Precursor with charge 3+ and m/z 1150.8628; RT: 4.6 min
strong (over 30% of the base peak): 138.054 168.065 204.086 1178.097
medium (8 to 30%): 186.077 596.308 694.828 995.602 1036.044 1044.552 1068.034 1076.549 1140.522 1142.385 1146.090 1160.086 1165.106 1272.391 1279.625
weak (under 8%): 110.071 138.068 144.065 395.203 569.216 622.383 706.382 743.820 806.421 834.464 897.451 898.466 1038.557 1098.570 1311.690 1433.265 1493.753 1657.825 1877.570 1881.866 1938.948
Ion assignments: 622.38 [y3+ +NGK(tmtpro)] | 898.47 [y5+ +M(ox)E] | 1098.57 [y7+ +SL] | 706.38 [b3+ +(tmtpro)-C(cam)IQ] | 834.46 [y5-CH4SO+] | 1311.69 [y9-CH4SO+] | 138.05 [HexNAc fragment oxonium] | 144.07 [HexNAc fragment oxonium] | 168.07 [HexNAc-2H2O oxonium] | 186.08 [HexNAc-H2O oxonium] | 204.09 [HexNAc oxonium] | 1076.55 [Y0++] | 1178.10 [Y1++] | 1279.63 [Y2++]
Candidate peptides:
1. (tmtpro)-C(cam)IQAN(HexNAc4Hex3)YSLM(ox)ENGK(tmtpro) | 0.90
Mods: a TMTpro tag on the N-terminus, carbamidomethylation on C1, an N-glycan of composition HexNAc4Hex3 on N5, oxidation on M9 and a TMTpro tag on K13
Molecular formula: C129[13C]14H234N24[15N]4O64S2
Calculated monoisotopic mass: 3449.5709 Da
Precursor mass error: -1.3 ppm
Matched intensity: 56%
Bonds covered: 4 of 12
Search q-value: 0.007
Species: Homo sapiens
Observed mass: 3449.567 Da

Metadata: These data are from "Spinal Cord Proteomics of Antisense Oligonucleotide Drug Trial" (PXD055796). Species of origin: Homo sapiens. Protease: trypsin. Instrument: Orbitrap Astral, HCD.